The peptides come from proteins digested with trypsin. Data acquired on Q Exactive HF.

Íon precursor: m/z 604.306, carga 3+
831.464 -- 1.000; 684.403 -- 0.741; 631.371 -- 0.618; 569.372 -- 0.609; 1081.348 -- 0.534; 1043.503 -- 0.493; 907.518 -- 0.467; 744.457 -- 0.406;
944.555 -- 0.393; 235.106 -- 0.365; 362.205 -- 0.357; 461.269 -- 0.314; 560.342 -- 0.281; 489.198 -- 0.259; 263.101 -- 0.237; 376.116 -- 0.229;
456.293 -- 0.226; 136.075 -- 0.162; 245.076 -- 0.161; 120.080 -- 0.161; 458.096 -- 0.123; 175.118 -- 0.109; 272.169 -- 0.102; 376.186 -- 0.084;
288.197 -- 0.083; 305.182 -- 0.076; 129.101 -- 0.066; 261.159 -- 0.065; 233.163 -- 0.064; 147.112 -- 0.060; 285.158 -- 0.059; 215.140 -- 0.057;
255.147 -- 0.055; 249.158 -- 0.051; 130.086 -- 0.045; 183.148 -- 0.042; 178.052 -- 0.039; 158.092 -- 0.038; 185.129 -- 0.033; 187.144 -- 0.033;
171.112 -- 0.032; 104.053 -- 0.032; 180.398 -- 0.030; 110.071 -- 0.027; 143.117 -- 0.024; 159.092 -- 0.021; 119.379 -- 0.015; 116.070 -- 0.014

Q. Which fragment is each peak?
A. 104.053 [imm(M)]; 116.070 [y2-NH3++]; 129.101 [y1-H2O]; 130.086 [y1-NH3]; 136.075 [imm(Y)]; 147.112 [y1]; 245.076 [b2]; 305.182 [y3]; 362.205 [y4]; 376.116 [b3]; 461.269 [y5]; 489.198 [b4]; 560.342 [y6]; 631.371 [y7]; 744.457 [y8]; 907.518 [y9]

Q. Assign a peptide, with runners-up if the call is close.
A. {"DEMLVNMAYLAVVGGTK": "high, 99%"}